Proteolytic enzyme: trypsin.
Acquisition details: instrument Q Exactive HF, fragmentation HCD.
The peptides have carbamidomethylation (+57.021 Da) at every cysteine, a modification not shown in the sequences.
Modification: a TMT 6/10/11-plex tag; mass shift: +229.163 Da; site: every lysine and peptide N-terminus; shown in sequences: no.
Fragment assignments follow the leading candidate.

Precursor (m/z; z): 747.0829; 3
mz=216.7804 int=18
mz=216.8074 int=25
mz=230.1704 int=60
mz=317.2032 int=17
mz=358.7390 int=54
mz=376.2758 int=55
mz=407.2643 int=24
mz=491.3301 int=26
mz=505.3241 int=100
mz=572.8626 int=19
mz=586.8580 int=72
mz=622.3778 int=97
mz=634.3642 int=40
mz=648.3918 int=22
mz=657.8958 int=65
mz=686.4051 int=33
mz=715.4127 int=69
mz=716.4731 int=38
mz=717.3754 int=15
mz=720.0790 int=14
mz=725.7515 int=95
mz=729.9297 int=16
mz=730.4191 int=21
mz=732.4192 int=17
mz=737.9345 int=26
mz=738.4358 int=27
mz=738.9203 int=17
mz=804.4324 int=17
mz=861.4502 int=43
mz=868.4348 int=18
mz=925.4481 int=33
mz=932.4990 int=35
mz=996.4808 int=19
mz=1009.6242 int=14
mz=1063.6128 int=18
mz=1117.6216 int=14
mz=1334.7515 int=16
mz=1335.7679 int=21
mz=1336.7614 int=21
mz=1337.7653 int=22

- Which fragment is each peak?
  y1 +K = 376.28, y2 +E = 505.32, y3 +E = 634.36, y5 +SM[Oxidation] = 868.43, y6 +G = 925.45, y7 +A = 996.48, b2 +KE = 716.47, b2++ = 358.74, b3++ +P = 407.26, b6++ +PVY = 586.86, b7++ +A = 622.38, b8++ +A = 657.90, b9++ +G = 686.41, b10++ +S = 729.93, b13++ +M[Oxidation]EE = 932.50, y5-CH4SO = 804.43, y6-CH4SO = 861.45, precursor-CH4SO+++ = 725.75, intact tag = 230.17

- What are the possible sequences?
  KEPPVYAAGSM[Oxidation]EEK
ID confidence: 99%

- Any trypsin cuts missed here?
  Missed cleavage count: 1; located after K1.

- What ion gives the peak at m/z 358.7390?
  You are looking at b2++ at m/z 358.7390, which corresponds to the first 2 residues (KE), charge 2+.